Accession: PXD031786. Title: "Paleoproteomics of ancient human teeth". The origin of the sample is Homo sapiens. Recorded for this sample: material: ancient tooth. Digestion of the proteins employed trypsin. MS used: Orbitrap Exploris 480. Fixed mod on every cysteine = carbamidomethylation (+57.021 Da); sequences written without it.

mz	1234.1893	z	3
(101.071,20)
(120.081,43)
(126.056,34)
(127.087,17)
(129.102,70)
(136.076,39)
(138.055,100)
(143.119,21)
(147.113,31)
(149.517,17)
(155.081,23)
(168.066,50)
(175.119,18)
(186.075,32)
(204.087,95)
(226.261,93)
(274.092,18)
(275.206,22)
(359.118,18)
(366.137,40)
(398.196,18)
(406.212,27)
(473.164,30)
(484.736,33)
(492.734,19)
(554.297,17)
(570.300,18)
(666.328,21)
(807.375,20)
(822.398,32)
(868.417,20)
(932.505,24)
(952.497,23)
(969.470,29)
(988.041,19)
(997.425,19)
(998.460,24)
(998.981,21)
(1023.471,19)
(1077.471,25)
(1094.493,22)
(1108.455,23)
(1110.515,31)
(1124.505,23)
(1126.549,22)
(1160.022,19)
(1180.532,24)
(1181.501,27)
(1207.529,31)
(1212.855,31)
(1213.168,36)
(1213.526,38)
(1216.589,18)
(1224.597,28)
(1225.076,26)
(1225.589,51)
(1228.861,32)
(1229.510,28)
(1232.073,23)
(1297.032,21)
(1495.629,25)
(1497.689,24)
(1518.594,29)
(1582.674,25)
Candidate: DDQNPHSSNICNISCDKFLDDDLTDDIM[Oxidation]CVK (90%)
Precursor error: +0.7 ppm
Share of listed intensity explained: 27%
Bond coverage: 11 of 30
Species: Bos taurus
What each peak is:
m/z 101.071: imm(Q)
m/z 120.081: imm(F)
m/z 129.102: y1-H2O+
m/z 147.113: y1+
m/z 359.118: b3+
m/z 406.212: y3+
m/z 473.164: b4+
m/z 666.328: y5+
m/z 997.425: y8+
m/z 1108.455: b10+
m/z 1110.515: y9+
m/z 1160.022: y19++
m/z 1207.529: y10-H2O+
m/z 1212.855: precursor-CH4SO+++
m/z 1229.510: b21-H2O++
m/z 1297.032: y21++
m/z 1495.629: b13+
m/z 1582.674: b14+